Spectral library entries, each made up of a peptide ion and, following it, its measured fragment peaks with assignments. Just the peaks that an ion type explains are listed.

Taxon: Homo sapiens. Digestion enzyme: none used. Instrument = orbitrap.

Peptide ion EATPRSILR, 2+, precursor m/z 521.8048
175.119 / 4.5 (y1) | 201.087 / 1.2 (b2) | 724.447 / 7.2 (y6-NH3) | 741.474 / 1.1 (y6) | 825.495 / 2.3 (y7-NH3)
840.493 / 1.8 (a8) | 868.494 / 3.6 (b8) | 895.545 / 1.0 (y8-H2O) | 913.559 / 6.2 (y8) | 1042.601 / 100.0 (parent)
Certainty: almost certain

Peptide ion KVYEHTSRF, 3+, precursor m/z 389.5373
84.045 / 4.6 (immonium E-H2O) | 84.082 / 100.0 (immonium K-NH3) | 102.056 / 2.6 (immonium E) | 110.072 / 31.4 (immonium H) | 120.081 / 4.8 (immonium F)
136.076 / 21.2 (immonium Y) | 211.145 / 2.6 (b2-NH3) | 235.144 / 12.2 (VY-CO internal) | 263.140 / 5.9 (VY internal) | 265.117 / 4.4 (YE-CO internal)
267.109 / 3.8 (EH internal) | 293.115 / 3.0 (YE internal) | 383.534 / 2.1 (parent-H2O 3+) | 383.863 / 6.5 (parent-NH3 3+) | 409.221 / 9.7 (y3)
430.174 / 2.1 (YEH internal) | 503.250 / 3.8 (b4-NH3) | 510.268 / 31.8 (y4) | 510.751 / 8.6 (y8-H2O 2+) | 629.314 / 24.4 (y5-H2O)
640.311 / 3.6 (b5-NH3) | 647.328 / 42.7 (y5) | 758.359 / 17.0 (y6-H2O) | 776.372 / 20.8 (y6) | 939.434 / 26.3 (y7)
984.487 / 7.4 (b8-NH3) | 1038.503 / 21.7 (y8)
Certainty: almost certain

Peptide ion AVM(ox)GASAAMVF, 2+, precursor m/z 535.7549
104.054 / 72.4 (immonium M) | 120.081 / 89.8 (immonium F) | 143.119 / 10.3 (a2) | 166.086 / 100.0 (y1) | 171.113 / 5.9 (b2)
265.156 / 30.1 (y2) | 276.101 / 9.5 (M(ox)GA internal) | 318.149 / 6.6 (b3) | 375.171 / 7.1 (b4) | 418.212 / 7.5 (a5)
446.210 / 15.2 (b5) | 515.227 / 14.9 (b6-H2O) | 533.246 / 5.6 (b6) | 586.268 / 23.8 (b7-H2O) | 604.274 / 29.0 (b7)
647.318 / 8.3 (a8) | 657.303 / 38.4 (b8-H2O) | 675.314 / 98.2 (b8) | 742.353 / 11.8 (b9-CH4SO) | 806.357 / 18.1 (b9)
Certainty: almost certain